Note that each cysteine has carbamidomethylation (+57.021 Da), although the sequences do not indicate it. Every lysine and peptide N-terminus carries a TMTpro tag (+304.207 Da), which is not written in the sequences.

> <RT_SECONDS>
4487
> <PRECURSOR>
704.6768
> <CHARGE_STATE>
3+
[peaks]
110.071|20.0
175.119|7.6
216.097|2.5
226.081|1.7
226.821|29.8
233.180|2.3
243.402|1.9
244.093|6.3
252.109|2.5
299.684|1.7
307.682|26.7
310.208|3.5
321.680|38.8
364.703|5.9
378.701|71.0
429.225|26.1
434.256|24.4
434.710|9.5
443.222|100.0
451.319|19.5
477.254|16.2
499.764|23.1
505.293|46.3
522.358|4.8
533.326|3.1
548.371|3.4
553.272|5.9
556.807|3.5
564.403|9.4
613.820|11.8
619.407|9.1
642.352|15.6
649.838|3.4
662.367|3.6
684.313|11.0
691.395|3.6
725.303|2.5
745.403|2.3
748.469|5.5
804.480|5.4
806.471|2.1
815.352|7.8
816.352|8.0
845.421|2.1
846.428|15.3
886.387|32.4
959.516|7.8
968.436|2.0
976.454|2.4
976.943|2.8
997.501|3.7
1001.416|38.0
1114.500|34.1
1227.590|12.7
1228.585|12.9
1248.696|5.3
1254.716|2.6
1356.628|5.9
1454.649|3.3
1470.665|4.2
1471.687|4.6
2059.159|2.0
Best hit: EAHNELLDAMMQSYR, 99%
Mods: only the fixed ones
Molecular formula: C83[13C]7H143N23[15N]2O29S2
Theoretical neutral mass: 2111.0101 Da
Intensity explained: 69%
Backbone bonds with an ion: 12 of 14
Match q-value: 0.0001
Stretches of unproven order: Q12-Y14
Fragment matches:
110.071: immonium H
175.119: y1
216.097: internal QS
226.081: internal NE-H2O
244.093: internal NE
252.109: internal HN
321.680: b3 2+
378.701: b4 2+
434.256: b1
434.710: b5-NH3 2+
443.222: b5 2+
499.764: b6 2+
505.293: b2
553.272: y4
613.820: b8 2+
642.352: b3
684.313: y5
815.352: y6
816.352: y6 isotope
886.387: y7
1001.416: y8
1114.500: y9
1227.590: y10
1228.585: y10 isotope
1356.628: y11
1470.665: y12

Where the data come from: Proteins were subjected to digestion with trypsin. Data acquired on Orbitrap Fusion Lumos.